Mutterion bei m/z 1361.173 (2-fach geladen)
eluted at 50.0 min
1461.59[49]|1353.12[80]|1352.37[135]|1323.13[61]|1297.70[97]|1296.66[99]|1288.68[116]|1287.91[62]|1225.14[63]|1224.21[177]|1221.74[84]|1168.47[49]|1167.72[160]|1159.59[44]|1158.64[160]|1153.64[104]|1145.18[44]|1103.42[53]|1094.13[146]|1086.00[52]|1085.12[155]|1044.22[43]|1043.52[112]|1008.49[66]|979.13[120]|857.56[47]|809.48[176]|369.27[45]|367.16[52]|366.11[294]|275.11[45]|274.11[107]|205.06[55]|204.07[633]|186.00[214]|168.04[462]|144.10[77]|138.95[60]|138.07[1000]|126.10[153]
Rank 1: LVRPEVDVMCTAFHDNEETFLKK
Confidence: 0.90
Share of listed intensity explained: 28%
Bond coverage: 8 of 22
Protein match: Albumin (ALB, P02768)
Protein positions: 139-161
Organism: Homo sapiens
Neutral mass: 2720.331 Da
Assigned peaks:
1461.59[49] <unassigned>|1353.12[80] <unassigned>|1352.37[135] <precursor-H2O 2+>|1323.13[61] <unassigned>|1297.70[97] <unassigned>|1296.66[99] <b12-H2O>|1288.68[116] <unassigned>|1287.91[62] <unassigned>|1225.14[63] <unassigned>|1224.21[177] <b21 2+>|1221.74[84] <unassigned>|1168.47[49] <unassigned>|1167.72[160] <b20 2+>|1159.59[44] <unassigned>|1158.64[160] <b20-H2O 2+>|1153.64[104] <unassigned>|1145.18[44] <unassigned>|1103.42[53] <unassigned>|1094.13[146] <b19 2+>|1086.00[52] <unassigned>|1085.12[155] <b19-H2O 2+>|1044.22[43] <unassigned>|1043.52[112] <b18 2+>|1008.49[66] <y8>|979.13[120] <b17 2+>|857.56[47] <b15 2+>|809.48[176] <b7>|369.27[45] <b3>|367.16[52] <unassigned>|366.11[294] <unassigned>|275.11[45] <unassigned>|274.11[107] <unassigned>|205.06[55] <unassigned>|204.07[633] <unassigned>|186.00[214] <unassigned>|168.04[462] <unassigned>|144.10[77] <unassigned>|138.95[60] <unassigned>|138.07[1000] <unassigned>|126.10[153] <unassigned>

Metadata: Sample from Homo sapiens. Recorded for this sample: material: cerebrospinal fluid; clinical group: non-pregnant. enzyme=trypsin. Acquisition details: instrument Orbitrap Fusion Lumos, fragmentation HCD. Fragment tolerance: 0.5 m/z.